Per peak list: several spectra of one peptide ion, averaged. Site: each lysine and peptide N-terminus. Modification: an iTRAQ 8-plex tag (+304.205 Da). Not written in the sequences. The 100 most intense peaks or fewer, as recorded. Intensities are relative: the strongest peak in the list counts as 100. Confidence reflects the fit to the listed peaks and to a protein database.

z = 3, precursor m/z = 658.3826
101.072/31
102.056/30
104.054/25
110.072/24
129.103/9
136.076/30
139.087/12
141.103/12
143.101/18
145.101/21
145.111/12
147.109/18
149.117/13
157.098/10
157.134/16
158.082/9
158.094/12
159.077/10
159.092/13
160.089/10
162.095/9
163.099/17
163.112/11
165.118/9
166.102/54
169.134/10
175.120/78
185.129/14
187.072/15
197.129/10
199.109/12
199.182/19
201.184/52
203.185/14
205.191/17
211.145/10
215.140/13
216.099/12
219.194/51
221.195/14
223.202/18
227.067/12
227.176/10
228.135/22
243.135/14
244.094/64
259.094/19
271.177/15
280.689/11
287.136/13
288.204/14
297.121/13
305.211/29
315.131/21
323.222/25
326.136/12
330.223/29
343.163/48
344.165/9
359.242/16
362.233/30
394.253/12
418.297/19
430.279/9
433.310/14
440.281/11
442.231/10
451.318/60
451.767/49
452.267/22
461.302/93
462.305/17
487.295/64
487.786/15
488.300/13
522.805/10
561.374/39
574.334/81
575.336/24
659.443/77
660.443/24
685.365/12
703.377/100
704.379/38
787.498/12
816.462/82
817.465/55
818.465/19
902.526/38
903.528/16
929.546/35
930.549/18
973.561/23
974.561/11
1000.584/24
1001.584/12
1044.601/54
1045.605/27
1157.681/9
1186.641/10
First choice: GVVVQDAALLESGAAIR
ID confidence: very high, 99%
Matched intensity: 52%
Backbone bonds with an ion: 14 of 16
Protein match: Uncharacterized tRNA/rRNA methyltransferase YfiF (yfiF, P0AGJ5)
Organism: Escherichia coli
Residues the ladder does not order: V3-Q5
Annotation:
ion	m/z
y1	175.120
y2	288.204
y3	359.242
y4	430.279
y5	487.295
y6	574.334
y7	703.377
y8	816.462
y9	929.546
y10	1000.584
y12	1186.641
b1	362.233
b2	461.302
b5	787.498
b6	902.526
b7	973.561
b8	1044.601
b9	1157.681
y1-NH3	158.094
y2-NH3	271.177
y7-H2O	685.365
a2	433.310
int. SGA	216.099
int. SGAA	287.136
int. QDA	315.131
int. VQD	343.163
int. VVQD	442.231
Q immonium	101.072
E immonium	102.056
whole tag	305.211
int. VQD iso1	344.165
b2 iso1	462.305
y5 iso1	488.300
y6 iso1	575.336
y7 iso1	704.379
y8 iso1	817.465
y8 iso2	818.465
b6 iso1	903.528
y9 iso1	930.549
b7 iso1	974.561
y10 iso1	1001.584
b8 iso1	1045.605

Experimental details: The sample material stems from Escherichia coli. Fragmentation type: HCD.